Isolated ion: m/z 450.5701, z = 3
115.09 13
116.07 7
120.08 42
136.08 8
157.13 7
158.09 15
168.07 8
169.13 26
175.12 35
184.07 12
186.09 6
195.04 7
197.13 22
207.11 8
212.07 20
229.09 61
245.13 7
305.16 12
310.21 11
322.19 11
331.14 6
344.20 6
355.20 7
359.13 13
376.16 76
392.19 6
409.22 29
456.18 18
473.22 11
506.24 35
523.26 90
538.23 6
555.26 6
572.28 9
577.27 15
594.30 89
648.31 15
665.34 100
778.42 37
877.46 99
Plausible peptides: {"NNFPVLAANSFR": 0.99}
Modified residues: none | Elemental formula: C61H92N18O17 | Monoisotopic mass: 1348.6888 Da | Protein: Chondroadherin (Chad, O55226) | Location: 60-71 | Protein's organism: Mus musculus | Order not shown by the fragments: none
Assigned peaks: y6 at 665.34 | y4 at 523.26 | y5 at 594.30 | b3 at 376.16 | b2 at 229.09 | F immonium at 120.08 | y7 at 778.42 | y4-NH3 at 506.24 | y1 at 175.12 | y3 at 409.22 | internal-PV-CO at 169.13 | internal-PV at 197.13 | b2-NH3 at 212.07 | b4-NH3 at 456.18 | y5-NH3 at 577.27 | y6-NH3 at 648.31 | y1-NH3 at 158.09 | b3-NH3 at 359.13 | y2-NH3 at 305.16 | internal-PVL at 310.21 | y2 at 322.19 | b4 at 473.22 | b5 at 572.28 | internal-FP at 245.13 | y3-NH3 at 392.19 | internal-AN at 186.09 | internal-FPV at 344.20 | b5-NH3 at 555.26

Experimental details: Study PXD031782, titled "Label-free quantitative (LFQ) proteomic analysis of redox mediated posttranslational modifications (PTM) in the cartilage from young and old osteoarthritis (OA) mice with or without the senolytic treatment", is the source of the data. The analysed material came from Mus musculus. Cartilage digested with hyaluronidase and collagenase, sequential 1 M NaCl then guanidine HCl extraction, SDS-PAGE and trypsin digestion; label-free LC-MS/MS on Q Exactive HF with open search for oxidative PTMs. Sample details: strain: C57BL/6; material: knee joint cartilage; health: osteoarthritis (anterior cruciate ligament transection). Enzyme: trypsin. MS/MS acquired on Q Exactive HF.